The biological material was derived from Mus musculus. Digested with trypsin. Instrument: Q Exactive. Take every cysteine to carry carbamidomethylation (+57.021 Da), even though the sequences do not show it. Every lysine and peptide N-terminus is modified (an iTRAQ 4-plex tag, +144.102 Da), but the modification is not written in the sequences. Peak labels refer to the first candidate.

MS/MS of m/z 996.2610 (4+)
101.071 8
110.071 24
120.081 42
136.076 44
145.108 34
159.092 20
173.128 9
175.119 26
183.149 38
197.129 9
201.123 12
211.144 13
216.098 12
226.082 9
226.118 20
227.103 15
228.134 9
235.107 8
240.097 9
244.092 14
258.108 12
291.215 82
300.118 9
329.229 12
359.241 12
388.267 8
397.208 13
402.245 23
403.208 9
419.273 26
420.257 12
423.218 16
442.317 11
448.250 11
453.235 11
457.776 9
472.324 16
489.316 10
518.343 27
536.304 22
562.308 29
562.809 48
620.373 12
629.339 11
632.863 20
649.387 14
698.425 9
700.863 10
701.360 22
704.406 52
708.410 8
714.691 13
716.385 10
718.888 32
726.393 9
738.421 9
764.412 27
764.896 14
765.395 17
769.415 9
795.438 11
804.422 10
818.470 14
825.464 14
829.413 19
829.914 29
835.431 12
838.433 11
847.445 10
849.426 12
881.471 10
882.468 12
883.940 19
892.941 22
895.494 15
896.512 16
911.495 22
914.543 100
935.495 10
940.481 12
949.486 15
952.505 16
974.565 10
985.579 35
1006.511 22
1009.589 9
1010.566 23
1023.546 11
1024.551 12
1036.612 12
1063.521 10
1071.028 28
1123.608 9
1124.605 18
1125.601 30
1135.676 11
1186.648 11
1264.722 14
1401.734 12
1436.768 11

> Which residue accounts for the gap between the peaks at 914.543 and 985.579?
Between the peaks lies a gap of 71.036, matching alanine (A), for which the residue mass is 71.037.

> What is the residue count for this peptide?
Its length is 32 residues.

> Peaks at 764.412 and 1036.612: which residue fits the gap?
The difference is 272.200, which corresponds to lysine (K) with an iTRAQ 4-plex tag, residue mass 272.197.

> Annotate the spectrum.
mz,ion
291.215,y1
419.273,y2
518.343,y3
704.406,y5
914.543,y7
457.776,y7++
985.579,y8
423.218,b2
536.304,b3
649.387,b4
764.412,b5
1036.612,b6
1135.676,b7
1264.722,b8
632.863,b8++
1436.768,b10
718.888,b10++
769.415,b11++
849.426,b12++
892.941,b13++
949.486,b14++
1006.511,b15++
1071.028,b16++
402.245,y2-NH3
795.438,y14-H2O++
883.940,b13-H2O++
940.481,b14-H2O++
173.128,internal SL-CO
183.149,internal PI-CO
201.123,internal SL
211.144,internal PI
216.098,internal NE-CO
226.082,internal NE-H2O
228.134,internal LN
235.107,internal FS
244.092,internal NE
397.208,internal PIGE
101.071,imm. Q
120.081,imm. F
136.076,imm. Y
145.108,tag ion

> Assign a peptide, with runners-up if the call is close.
MFILDKVEGDTCSLNEFSITGSTYAPIGEVQK
Chance of being right: 0.99